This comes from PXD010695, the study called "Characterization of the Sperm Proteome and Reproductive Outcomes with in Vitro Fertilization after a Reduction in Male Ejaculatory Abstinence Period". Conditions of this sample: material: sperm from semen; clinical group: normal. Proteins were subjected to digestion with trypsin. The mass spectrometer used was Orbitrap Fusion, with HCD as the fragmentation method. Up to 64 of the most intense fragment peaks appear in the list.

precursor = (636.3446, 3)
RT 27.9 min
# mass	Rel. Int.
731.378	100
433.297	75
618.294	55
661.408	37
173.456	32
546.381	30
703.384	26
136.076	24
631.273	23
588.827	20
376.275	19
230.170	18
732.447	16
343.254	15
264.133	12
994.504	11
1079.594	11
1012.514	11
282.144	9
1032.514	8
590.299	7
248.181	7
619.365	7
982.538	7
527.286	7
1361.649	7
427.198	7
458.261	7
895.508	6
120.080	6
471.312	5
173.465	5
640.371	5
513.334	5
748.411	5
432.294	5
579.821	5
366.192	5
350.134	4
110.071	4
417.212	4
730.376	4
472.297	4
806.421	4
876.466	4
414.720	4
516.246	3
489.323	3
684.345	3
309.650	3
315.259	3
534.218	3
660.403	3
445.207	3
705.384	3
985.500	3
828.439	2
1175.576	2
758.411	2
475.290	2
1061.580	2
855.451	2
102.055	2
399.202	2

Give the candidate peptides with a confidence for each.
(tmt)-PMC(cam)IPPSYADLGK(tmt) - 99%

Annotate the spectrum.
731.38 is b4, 433.30 is y2, 618.29 is b3, 661.41 is y4, 546.38 is y3, 703.38 is a4, 136.08 is imm Y, 631.27 is internal PPSYAD, 588.83 is y9^2, 376.28 is y1, 230.17 is whole tag, 732.45 is y5, 264.13 is internal PPS-H2O, 994.50 is b7-H2O, 1079.59 is y8, 1012.51 is b7, 282.14 is internal PPS, 590.30 is a3, 982.54 is y7, 1361.65 is b10, 458.26 is b2, 895.51 is y6, 579.82 is y9-H2O^2, 350.13 is internal YAD, 516.25 is internal PPSYA, 534.22 is internal PSYAD, 445.21 is internal PPSY, 828.44 is b5, 1175.58 is b8, 1061.58 is y8-H2O

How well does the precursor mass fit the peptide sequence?
Calculated m/z 636.3439 implies an error of +1.1 ppm.

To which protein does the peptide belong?
Non-selective voltage-gated ion channel VDAC2 (VDAC2, P45880), residues 11 to 23.

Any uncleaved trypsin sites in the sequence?
None were missed.